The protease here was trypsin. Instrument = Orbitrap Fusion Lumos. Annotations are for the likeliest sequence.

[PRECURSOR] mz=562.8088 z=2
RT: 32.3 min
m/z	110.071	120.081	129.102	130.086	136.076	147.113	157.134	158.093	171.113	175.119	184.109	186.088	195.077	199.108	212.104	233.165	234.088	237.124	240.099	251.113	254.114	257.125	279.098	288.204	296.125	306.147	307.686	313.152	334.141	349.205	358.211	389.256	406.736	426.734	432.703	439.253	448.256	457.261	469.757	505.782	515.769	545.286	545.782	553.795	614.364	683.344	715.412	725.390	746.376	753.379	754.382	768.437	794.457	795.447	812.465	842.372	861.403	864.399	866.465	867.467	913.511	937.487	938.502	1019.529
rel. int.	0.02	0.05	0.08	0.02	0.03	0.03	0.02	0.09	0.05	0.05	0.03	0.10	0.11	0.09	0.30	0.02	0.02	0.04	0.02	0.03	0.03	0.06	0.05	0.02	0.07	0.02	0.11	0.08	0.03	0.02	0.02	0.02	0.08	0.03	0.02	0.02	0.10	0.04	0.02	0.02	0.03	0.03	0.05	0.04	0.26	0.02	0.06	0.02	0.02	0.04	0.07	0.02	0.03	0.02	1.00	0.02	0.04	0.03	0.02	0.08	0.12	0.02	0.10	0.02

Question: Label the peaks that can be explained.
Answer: 175.119 = y1 +R, 288.204 = y2 +L, 389.256 = y3 +T, 614.364 = y5 +PQ, 307.686 = y5^2+, 715.412 = y6 +T, 358.211 = y6^2+, 812.465 = y7 +P, 406.736 = y7^2+, 913.511 = y8 +T, 457.261 = y8^2+, 505.782 = y9^2+ +P, 212.104 = b2 +NP, 313.152 = b3 +T, 158.093 = y1-NH3, 349.205 = y6-H2O^2+, 794.457 = y7-H2O, 448.256 = y8-H2O^2+, 195.077 = b2-NH3, 296.125 = b3-NH3, 184.109 = a2, 171.113 = internal PT-CO, 199.108 = internal PT

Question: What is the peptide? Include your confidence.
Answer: NPTPTPQTLR
Match probability: 99%

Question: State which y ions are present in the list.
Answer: y1, y2, y3, y5, y6, y7, y8 and y9.

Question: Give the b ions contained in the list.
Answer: b2 and b3.

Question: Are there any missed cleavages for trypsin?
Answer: None.